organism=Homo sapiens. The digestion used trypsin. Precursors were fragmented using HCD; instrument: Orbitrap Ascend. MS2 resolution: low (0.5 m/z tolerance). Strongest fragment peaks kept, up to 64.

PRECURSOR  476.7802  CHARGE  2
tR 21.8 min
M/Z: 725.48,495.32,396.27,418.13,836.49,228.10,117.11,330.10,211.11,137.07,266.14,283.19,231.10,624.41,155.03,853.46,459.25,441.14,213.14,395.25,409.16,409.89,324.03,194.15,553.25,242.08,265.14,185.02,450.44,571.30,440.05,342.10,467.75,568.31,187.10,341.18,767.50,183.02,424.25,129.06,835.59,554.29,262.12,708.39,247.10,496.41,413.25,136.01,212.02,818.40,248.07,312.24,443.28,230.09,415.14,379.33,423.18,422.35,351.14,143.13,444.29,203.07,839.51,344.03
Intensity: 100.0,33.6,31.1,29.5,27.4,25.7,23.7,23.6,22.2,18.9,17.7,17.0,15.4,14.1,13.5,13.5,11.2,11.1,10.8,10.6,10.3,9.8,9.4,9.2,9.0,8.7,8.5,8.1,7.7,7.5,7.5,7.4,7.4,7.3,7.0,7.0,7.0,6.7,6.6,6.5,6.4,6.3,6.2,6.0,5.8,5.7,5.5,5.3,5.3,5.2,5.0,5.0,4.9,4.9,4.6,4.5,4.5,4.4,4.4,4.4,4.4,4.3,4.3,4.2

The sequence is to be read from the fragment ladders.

From precursor m/z 476.7802 and charge 2+, the neutral mass comes to 951.546 Da.

y series (read from the C-terminus; start 19.018, water plus a proton):
y? 155.03: +136.01 = a gap, not read here
y? 283.19: +128.16 = K/Q
y? 396.27: +113.08 = L/I
y? 495.32: +99.05 = V
y? 624.41: +129.09 = E
y? 725.48: +101.07 = T
y? 853.46: +127.98 = K/Q
Mass difference, last y ion to MH+: 99.09 = V

Together the steps give V(K/Q)TEVL(K/Q)<136.01>, with each open stretch written as its mass. L stands for leucine or isoleucine, which have the same mass.

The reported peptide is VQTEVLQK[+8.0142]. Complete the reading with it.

136.01: K[+8.0142], 136.109 by calculation
Its calculated mass is 951.548 Da, and the precursor gives 951.546.

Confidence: 99%
Peak assignments: 155.03 -> y1; 283.19 -> y2; 396.27 -> y3; 495.32 -> y4; 624.41 -> y5; 725.48 -> y6; 853.46 -> y7; 228.10 -> b2; 137.07 -> y1-H2O; 265.14 -> y2-H2O; 266.14 -> y2-NH3; 379.33 -> y3-NH3; 708.39 -> y6-NH3; 836.49 -> y7-NH3; 211.11 -> b2-NH3; 312.24 -> b3-NH3; 441.14 -> b4-NH3; 467.75 -> p-H2O 2+; 496.41 -> y4 isotope